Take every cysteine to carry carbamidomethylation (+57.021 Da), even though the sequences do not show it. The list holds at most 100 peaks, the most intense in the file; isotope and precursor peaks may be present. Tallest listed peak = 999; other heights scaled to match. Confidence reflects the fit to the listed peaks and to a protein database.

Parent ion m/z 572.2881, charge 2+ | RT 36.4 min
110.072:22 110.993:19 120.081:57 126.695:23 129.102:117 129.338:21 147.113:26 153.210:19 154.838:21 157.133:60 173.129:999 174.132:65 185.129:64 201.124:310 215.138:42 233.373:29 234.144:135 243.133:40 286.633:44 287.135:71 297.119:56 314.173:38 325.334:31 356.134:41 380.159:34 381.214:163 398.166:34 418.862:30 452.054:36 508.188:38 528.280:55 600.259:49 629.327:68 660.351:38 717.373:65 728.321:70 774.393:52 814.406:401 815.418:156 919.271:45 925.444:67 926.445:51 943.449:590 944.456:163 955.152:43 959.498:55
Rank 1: SLEGQTFFSK, probability 0.99
Molecular formula: C52H78N12O17; Error: +0.7 ppm; Cleavages seen: 7 of 9; From protein: PDZ and LIM domain protein 5 (PDLIM5, Q96HC4); Protein positions: 572-581; Stretches of unproven order: S1-L2, G4-Q5
Fragment ions: 120.081 imm F, 129.102 y1-H2O, 147.113 y1, 173.129 a2, 174.132 a2 13C, 201.124 b2, 215.138 internal LE-CO, 234.144 y2, 243.133 internal LE, 287.135 internal GQT, 381.214 y3, 528.280 y4, 629.327 y5, 814.406 y7, 925.444 y8-H2O, 926.445 y8-H2O 13C, 943.449 y8, 944.456 y8 13C

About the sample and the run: The sample is from Homo sapiens. Frag. method: HCD.